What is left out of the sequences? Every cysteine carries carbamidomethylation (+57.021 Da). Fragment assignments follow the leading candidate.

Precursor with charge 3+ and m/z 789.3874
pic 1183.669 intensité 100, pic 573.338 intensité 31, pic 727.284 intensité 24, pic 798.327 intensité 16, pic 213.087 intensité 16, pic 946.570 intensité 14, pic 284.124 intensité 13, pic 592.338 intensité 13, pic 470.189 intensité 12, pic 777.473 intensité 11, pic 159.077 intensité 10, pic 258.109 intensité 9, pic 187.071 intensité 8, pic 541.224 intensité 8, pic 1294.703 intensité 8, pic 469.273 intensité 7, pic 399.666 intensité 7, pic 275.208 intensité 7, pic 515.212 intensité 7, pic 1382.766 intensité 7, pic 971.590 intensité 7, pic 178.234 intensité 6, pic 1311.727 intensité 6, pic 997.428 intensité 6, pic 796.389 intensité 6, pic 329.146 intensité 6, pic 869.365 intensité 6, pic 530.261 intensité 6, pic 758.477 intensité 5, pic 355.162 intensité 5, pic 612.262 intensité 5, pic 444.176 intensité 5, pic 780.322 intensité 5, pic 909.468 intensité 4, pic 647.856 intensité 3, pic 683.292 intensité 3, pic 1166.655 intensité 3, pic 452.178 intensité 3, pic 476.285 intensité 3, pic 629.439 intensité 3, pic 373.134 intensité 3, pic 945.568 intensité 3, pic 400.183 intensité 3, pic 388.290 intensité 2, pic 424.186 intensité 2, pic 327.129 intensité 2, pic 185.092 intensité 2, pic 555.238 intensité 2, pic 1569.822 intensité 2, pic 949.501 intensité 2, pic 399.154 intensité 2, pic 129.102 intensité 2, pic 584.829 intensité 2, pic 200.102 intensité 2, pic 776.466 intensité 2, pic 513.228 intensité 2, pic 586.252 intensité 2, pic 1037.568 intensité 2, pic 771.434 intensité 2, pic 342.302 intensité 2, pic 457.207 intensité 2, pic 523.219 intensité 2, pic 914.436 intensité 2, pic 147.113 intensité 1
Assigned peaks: 147.113 = y1+ +K, 275.208 = y2+ +K, 388.290 = y3+ +I, 629.439 = y5+ +QL, 758.477 = y6+ +E, 971.590 = y8+ +NV, 1183.669 = y10+ +PD, 592.338 = y10++, 1311.727 = y11+ +Q, 1382.766 = y12+ +A, 187.071 = b2+ +DA, 284.124 = b3+ +P, 399.154 = b4+ +D, 470.189 = b5+ +A, 541.224 = b6+ +A, 727.284 = b8+ +DA, 798.327 = b9+ +A, 129.102 = y1-H2O+, 1294.703 = y11-NH3+, 647.856 = y11-NH3++, 452.178 = b5-H2O+, 523.219 = b6-H2O+, 780.322 = b9-H2O+, 159.077 = a2+, 513.228 = a6+, 185.092 = int. PD-CO, 200.102 = int. AQ, 213.087 = int. PD, 258.109 = int. EQ, 327.129 = int. PDN, 329.146 = int. DNV, 355.162 = int. APDA, 373.134 = int. DAAD, 555.238 = int. PDNVE
Match: DAPDAADAADAAQPDNVEQLIKK (very high)
Modifications: none
Elemental formula: C99H160N28O39
Precursor mass error: +0.3 ppm
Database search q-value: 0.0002
Protein: Spectrin alpha chain isoform X1 (LOC113494614, A0A7E5VKL6)
Position in protein: 1436-1458
Organism: Trichoplusia ni
Stretches of unproven order: D1-A2, D7-A8, D10-A11, P14-D15, N16-V17, Q19-L20

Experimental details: The study covers Spodoptera frugiperda and Trichoplusia ni. The sample: strain: High Five; material: cells; extract: tryptic peptides, high pH reversed-phase prefractionated; method: MaxQuant Andromeda peak list, HCD FTMS. enzyme=trypsin. Where isotope peaks gave a fragment's charge, it was converted to its singly charged m/z.